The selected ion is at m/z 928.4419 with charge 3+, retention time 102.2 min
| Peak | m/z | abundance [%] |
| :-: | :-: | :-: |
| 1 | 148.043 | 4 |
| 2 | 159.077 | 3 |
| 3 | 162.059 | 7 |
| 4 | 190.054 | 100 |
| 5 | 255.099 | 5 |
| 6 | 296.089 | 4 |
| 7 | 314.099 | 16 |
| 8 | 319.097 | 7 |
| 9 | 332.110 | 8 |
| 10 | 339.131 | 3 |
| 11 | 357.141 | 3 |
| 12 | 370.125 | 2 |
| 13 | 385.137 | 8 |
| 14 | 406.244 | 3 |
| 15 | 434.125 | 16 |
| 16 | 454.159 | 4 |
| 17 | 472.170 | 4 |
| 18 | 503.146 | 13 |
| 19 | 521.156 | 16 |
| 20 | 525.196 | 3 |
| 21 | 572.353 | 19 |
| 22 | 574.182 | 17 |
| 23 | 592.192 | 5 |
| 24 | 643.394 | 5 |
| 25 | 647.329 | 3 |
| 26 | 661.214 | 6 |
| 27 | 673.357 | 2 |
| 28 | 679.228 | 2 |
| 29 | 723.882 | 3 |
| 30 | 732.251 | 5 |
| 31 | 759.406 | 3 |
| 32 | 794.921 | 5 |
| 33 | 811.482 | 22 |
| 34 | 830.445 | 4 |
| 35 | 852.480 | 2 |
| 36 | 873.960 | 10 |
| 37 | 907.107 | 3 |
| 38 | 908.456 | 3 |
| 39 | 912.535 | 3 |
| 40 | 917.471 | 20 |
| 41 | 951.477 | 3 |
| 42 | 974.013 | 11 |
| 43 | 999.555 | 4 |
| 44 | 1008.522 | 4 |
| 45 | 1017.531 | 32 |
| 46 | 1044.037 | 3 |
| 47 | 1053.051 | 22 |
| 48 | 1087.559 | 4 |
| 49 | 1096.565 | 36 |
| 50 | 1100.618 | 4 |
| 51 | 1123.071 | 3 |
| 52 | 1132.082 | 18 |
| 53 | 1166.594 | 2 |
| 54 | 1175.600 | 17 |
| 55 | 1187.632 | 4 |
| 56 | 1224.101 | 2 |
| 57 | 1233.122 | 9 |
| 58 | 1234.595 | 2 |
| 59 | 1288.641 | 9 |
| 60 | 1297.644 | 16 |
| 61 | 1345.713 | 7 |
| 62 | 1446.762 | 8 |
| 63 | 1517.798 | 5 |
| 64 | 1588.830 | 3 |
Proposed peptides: {"[+42.0106]-M[+15.9949]EDSASASLSSAAATGTSTSTPAAPTARK": "99%"}
Modified residues: acetylation on the N-terminus and oxidation on M1
Explained intensity: 93%
Protein match: Ribosomal L1 domain-containing protein 1 (RSL1D1, O76021)
Protein's organism: Homo sapiens
Order taken from the database: G16-T17, P22-A23, P25-K29
Assignments: 159.077 int(SA); 162.059 a1; 190.054 b1; 255.099 b2-CH4SO; 314.099 int(EDS-H2O); 319.097 b2; 332.110 int(EDS); 370.125 b3-CH4SO; 406.244 y8++; 434.125 b3; 503.146 b4-H2O; 521.156 b4; 572.353 y5; 574.182 b5-H2O; 592.192 b5; 643.394 y6; 661.214 b6-H2O; 673.357 y14++; 679.228 b6; 723.882 y15++; 732.251 b7-H2O; 759.406 y16++; 794.921 y17++; 811.482 y8; 830.445 y18++; 873.960 y19++; 907.107 p-CH4SO+++; 908.456 y20-H2O++; 912.535 y9; 917.471 y20++; 974.013 y21++; 999.555 y10; 1008.522 y22-H2O++; 1017.531 y22++; 1044.037 y23-H2O++; 1053.051 y23++; 1087.559 y24-H2O++; 1096.565 y24++; 1100.618 y11; 1123.071 y25-H2O++; 1132.082 y25++; 1166.594 y26-H2O++; 1175.600 y26++; 1187.632 y12; 1224.101 y27-H2O++; 1233.122 y27++; 1288.641 y28-H2O++; 1297.644 y28++; 1345.713 y14; 1446.762 y15; 1517.798 y16; 1588.830 y17

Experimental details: Organism of origin: Homo sapiens. Recorded for this sample: material: colorectal tissue, microdissected cells (FFPE); clinical group: cancer. Digestion was done with trypsin. The spectra were recorded with HCD fragmentation.